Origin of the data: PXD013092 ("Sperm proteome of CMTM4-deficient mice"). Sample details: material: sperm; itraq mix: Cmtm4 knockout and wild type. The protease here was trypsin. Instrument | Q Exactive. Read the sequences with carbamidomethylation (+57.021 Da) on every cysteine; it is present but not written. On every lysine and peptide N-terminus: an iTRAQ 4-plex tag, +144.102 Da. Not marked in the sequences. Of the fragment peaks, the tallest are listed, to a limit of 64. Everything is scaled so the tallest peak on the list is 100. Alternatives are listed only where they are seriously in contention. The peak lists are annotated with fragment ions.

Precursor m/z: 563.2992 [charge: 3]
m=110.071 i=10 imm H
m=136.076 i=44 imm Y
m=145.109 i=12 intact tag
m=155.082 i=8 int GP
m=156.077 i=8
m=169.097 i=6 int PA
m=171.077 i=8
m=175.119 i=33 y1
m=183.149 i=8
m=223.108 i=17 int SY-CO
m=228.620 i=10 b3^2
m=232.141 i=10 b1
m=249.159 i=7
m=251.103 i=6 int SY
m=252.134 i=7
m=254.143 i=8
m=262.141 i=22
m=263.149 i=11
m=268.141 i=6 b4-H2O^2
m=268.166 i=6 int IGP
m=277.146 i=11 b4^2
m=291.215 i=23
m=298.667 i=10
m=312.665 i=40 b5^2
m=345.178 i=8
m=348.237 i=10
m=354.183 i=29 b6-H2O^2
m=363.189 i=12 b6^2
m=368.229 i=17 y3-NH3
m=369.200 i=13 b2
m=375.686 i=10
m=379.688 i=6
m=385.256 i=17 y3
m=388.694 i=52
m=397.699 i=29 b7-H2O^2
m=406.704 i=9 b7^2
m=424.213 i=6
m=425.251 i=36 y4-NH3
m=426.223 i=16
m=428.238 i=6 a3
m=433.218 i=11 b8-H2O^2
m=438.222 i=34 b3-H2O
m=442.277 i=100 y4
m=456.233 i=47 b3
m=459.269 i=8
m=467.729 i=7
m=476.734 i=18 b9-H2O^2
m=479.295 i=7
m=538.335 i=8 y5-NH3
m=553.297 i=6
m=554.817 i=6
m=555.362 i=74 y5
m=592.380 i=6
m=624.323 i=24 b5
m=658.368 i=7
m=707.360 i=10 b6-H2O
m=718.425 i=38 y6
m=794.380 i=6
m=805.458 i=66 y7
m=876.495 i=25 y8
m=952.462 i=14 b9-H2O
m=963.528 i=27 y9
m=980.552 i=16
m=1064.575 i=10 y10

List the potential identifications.
#1 SHSPATSASYIGPIR, 99%

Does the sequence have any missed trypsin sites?
Missed cleavages: none.

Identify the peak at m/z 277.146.
Peak m/z 277.146 -> b4^2: the first 4 residues (SHSP), charge 2+.

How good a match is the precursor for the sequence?
Using the theoretical m/z of 563.3010, one obtains an error of -3.2 ppm.

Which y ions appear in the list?
y1, y3, y4, y5, y6, y7, y8, y9 and y10.